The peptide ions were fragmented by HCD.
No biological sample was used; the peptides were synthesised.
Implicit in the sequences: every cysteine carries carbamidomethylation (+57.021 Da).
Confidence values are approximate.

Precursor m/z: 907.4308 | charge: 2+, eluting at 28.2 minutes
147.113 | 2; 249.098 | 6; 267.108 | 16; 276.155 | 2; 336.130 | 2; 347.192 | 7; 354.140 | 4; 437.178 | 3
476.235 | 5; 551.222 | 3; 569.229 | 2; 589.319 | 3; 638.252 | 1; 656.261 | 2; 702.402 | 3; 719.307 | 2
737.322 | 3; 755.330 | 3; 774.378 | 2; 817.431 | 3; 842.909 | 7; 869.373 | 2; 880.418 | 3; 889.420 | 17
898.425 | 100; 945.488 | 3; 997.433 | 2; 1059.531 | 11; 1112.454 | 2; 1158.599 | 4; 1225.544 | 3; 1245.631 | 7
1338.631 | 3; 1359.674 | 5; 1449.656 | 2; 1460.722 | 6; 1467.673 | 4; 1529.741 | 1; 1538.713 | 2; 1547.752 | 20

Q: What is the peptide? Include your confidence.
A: EHSTNSVNQDLLEAEK
Match confidence: confident
Also possible: none found

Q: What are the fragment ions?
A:
prec-H2O++: 898.425
y(14)+: 1547.752
b(2)+: 267.108
y(9)+: 1059.531
y(15)++: 842.909
y(11)+: 1245.631
y(3)+: 347.192
y(13)+: 1460.722
b(2)-H2O+: 249.098
y(12)+: 1359.674
y(4)+: 476.235
b(3)+: 354.140
b(13)+: 1467.673
y(10)+: 1158.599
y(6)+: 702.402
b(7)+: 755.330
b(7)-H2O+: 737.322
y(5)+: 589.319
y(7)+: 817.431
b(12)+: 1338.631
y(8)+: 945.488
b(11)+: 1225.544
b(5)-H2O+: 551.222
b(4)-H2O+: 437.178
b(3)-H2O+: 336.130
y(2)+: 276.155
b(10)+: 1112.454
b(5)+: 569.229
b(14)+: 1538.713
y(1)+: 147.113
b(8)+: 869.373
b(6)+: 656.261
b(9)+: 997.433
b(13)-H2O+: 1449.656
y(14)++: 774.378
y(14)-H2O+: 1529.741
b(6)-H2O+: 638.252

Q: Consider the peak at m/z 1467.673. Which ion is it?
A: m/z 1467.673 corresponds to b(13)+, i.e. the first 13 residues (EHSTNSVNQDLLE), charge 1+.

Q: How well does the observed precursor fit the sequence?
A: We calculate m/z 907.4318, so the error is -1.1 ppm.

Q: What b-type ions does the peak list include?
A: b2, b3, b5, b6, b7, b8, b9, b10, b11, b12, b13 and b14.